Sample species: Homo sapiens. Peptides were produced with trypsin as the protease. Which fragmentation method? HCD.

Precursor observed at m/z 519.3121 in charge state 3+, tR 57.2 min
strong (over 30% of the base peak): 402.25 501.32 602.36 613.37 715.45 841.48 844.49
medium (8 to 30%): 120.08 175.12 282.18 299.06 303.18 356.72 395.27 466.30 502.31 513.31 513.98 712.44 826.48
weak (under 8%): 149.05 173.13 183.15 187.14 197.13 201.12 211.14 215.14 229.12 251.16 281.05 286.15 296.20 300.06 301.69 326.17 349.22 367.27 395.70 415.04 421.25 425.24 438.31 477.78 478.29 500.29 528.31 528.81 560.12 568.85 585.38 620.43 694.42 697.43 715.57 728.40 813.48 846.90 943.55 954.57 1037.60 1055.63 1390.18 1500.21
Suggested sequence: PLALAFVELTVVQR, 0.99
Formula: C73H122N18O19
Monoisotopic mass: 1554.9134 Da
Precursor error: +0.7 ppm
Explained intensity: 86%
From protein: Peroxisomal acyl-coenzyme A oxidase 3 (ACOX3, O15254)
Location: 557-570
Species: Homo sapiens
Stretches of unproven order: P1-L2
Labelled peaks: 120.08 [Imm-F]; 173.13 [internal-TV-CO]; 175.12 [y1]; 183.15 [a2]; 187.14 [internal-LT-CO]; 197.13 [internal-LT-H2O]; 201.12 [internal-TV]; 211.14 [b2]; 215.14 [internal-LT]; 229.12 [internal-VE]; 251.16 [y4^2]; 282.18 [b3]; 286.15 [y2-NH3]; 301.69 [y5^2]; 303.18 [y2]; 349.22 [y6-H2O^2]; 367.27 [a4]; 395.27 [b4]; 402.25 [y3]; 438.31 [a5]; 466.30 [b5]; 501.32 [y4]; 513.31 [prec-H2O^3]; 585.38 [a6]; 602.36 [y5]; 613.37 [b6]; 697.43 [y6-H2O]; 712.44 [b7]; 715.45 [y6]; 813.48 [a8]; 826.48 [y7-H2O]; 841.48 [b8]; 844.49 [y7]; 954.57 [b9]; 1037.60 [b10-H2O]